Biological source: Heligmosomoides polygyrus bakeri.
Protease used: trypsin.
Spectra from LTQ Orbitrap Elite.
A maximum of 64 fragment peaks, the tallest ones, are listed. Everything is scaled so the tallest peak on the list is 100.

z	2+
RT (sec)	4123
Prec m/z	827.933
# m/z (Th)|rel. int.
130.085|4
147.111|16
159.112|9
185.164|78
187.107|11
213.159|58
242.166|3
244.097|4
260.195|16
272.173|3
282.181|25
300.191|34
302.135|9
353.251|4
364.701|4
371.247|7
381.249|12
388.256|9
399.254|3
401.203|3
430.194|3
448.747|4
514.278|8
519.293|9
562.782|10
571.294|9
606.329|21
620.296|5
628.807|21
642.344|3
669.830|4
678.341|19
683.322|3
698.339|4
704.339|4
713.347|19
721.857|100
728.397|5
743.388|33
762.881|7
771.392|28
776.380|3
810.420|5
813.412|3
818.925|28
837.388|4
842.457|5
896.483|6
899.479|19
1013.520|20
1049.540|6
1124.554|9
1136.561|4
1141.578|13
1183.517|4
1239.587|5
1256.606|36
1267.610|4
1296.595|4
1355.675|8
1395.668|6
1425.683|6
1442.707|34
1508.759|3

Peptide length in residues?
The peptide has 15 residues.

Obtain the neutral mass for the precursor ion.
Using (m/z − 1.00728) × 2, the mass is 1653.851 Da.

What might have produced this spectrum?
IVSVDQNGVHSMQLK
Confidence: 0.99

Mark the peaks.
721.857 = y13^2, 185.164 = a2, 213.159 = b2, 1256.606 = y11, 1442.707 = y13, 300.191 = b3, 743.388 = y6, 818.925 = prec-18^2, 771.392 = y14^2, 282.181 = b3-18, 606.329 = y5, 628.807 = y11^2, 1013.520 = y9, 713.347 = y13-17^2, 899.479 = y8, 678.341 = y12^2, 260.195 = y2, 147.111 = y1, 1141.578 = y10, 381.249 = b4-18, 187.107 = int. VS, 562.782 = y10-17^2, 159.112 = int. VS-28, 571.294 = y10^2, 302.135 = int. SVD, 1124.554 = y10-17, 388.256 = y3, 519.293 = y4, 1355.675 = y12, 762.881 = y14-17^2, 1049.540 = b10, 1425.683 = y13-17, 1395.668 = b13, 1239.587 = y11-17, 842.457 = y7, 620.296 = y11-17^2, 1136.561 = b11, 130.085 = y1-17, 698.339 = b13^2, 669.830 = y12-17^2, 1267.610 = b12, 401.203 = int. VSVD, 430.194 = int. SVDQ, 813.412 = b8, 1508.759 = b14, 642.344 = b6

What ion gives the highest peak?
At m/z 721.857: y13^2, corresponding to the last 13 residues (SVDQNGVHSMQLK), charge 2+.

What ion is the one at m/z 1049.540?
That peak, m/z 1049.540, is b10: the first 10 residues (IVSVDQNGVH), charge 1+.